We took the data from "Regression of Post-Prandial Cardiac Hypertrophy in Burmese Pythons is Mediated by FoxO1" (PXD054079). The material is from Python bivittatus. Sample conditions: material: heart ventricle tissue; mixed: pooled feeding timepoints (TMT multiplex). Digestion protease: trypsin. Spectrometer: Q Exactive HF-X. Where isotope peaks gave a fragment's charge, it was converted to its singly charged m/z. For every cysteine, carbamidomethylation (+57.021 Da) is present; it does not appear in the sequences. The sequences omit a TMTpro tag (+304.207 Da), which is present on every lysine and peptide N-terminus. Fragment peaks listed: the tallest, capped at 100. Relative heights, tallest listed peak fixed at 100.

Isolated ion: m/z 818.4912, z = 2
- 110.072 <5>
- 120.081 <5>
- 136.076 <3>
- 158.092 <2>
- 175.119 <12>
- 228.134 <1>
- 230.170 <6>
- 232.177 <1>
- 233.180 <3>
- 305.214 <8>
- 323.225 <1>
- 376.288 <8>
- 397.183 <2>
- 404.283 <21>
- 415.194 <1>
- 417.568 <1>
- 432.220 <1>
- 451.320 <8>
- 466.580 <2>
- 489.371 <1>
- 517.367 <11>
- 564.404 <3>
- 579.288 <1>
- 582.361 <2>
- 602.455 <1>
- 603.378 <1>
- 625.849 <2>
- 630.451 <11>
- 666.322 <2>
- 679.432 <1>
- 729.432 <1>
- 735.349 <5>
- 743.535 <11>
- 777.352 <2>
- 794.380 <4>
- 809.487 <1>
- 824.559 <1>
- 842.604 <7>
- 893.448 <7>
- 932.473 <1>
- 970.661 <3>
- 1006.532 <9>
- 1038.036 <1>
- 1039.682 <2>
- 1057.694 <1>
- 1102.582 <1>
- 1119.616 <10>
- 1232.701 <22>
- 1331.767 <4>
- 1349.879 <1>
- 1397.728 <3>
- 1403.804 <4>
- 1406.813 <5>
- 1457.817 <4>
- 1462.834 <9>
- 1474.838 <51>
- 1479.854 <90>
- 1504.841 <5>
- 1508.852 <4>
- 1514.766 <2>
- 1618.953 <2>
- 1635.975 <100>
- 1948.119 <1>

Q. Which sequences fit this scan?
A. VLLLVQSFQER
Confidence in the match: very high, 99%

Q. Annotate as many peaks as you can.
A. 120.081 Imm-F | 158.092 y1-NH3 | 175.119 y1 | 305.214 whole tag | 376.288 a1 | 404.283 b1 | 415.194 y3-NH3 | 432.220 y3 | 489.371 a2 | 517.367 b2 | 579.288 y4 | 602.455 a3 | 630.451 b3 | 666.322 y5 | 743.535 b4 | 777.352 y6-NH3 | 794.380 y6 | 809.487 precursor-H2O^2 | 842.604 b5 | 893.448 y7 | 970.661 b6 | 1006.532 y8 | 1039.682 b7-H2O | 1057.694 b7 | 1102.582 y9-NH3 | 1119.616 y9 | 1232.701 y10 | 1635.975 precursor

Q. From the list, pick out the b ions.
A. b1, b2, b3, b4, b5, b6 and b7.